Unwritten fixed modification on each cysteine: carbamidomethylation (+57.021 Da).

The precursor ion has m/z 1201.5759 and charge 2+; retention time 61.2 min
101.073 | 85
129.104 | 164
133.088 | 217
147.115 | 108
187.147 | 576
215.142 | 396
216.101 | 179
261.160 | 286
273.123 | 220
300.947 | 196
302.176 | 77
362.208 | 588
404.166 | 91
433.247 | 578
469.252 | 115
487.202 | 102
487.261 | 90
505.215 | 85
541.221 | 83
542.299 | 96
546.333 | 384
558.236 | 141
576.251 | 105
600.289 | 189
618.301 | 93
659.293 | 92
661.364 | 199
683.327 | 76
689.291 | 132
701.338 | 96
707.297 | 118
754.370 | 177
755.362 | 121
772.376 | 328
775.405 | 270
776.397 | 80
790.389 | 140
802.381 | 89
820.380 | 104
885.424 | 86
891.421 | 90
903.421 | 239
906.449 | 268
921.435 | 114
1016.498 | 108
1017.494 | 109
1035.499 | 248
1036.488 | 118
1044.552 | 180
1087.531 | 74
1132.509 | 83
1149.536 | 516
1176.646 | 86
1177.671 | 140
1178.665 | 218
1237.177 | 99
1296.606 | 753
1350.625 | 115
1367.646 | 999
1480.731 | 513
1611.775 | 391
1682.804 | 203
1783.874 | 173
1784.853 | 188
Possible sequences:
  TISQGMTAMLAFNEMNDLATNK with an M+1 precursor | probable
Modifications: none
Elemental formula: C100H165N27O35S3
Bonds covered: 19 of 21
Measured neutral mass: 2401.137 Da (M+1 peak)
Order not shown by the fragments: T1-I2, Q4-G5
Fragment assignments:
| m/z | ion |
|---|---|
| 101.073 | Q immonium |
| 129.104 | y1-H2O |
| 147.115 | y1 |
| 187.147 | a2 |
| 215.142 | b2 |
| 216.101 | internal SQ |
| 261.160 | y2 |
| 273.123 | internal SQG |
| 302.176 | b3 |
| 362.208 | y3 |
| 404.166 | internal SQGM |
| 433.247 | y4 |
| 469.252 | b5-H2O |
| 487.261 | b5 |
| 546.333 | y5 |
| 600.289 | b6-H2O |
| 618.301 | b6 |
| 661.364 | y6 |
| 701.338 | b7-H2O |
| 772.376 | b8-H2O |
| 775.405 | y7 |
| 790.389 | b8 |
| 903.421 | b9-H2O |
| 906.449 | y8 |
| 921.435 | b9 |
| 1016.498 | b10-H2O |
| 1017.494 | b10-NH3 |
| 1035.499 | y9 |
| 1132.509 | y10-NH3 |
| 1149.536 | y10 |
| 1296.606 | y11 |
| 1350.625 | y12-NH3 |
| 1367.646 | y12 |
| 1480.731 | y13 |
| 1611.775 | y14 |
| 1682.804 | y15 |
| 1783.874 | y16 |

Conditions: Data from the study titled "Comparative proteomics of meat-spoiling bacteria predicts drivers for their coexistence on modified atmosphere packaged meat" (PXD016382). Sample details: material: bacterial cells; medium: meat simulation medium; time: exponential growth phase. Proteins were digested with trypsin. Mass spectrometer Q Exactive HF-X, fragmentation HCD.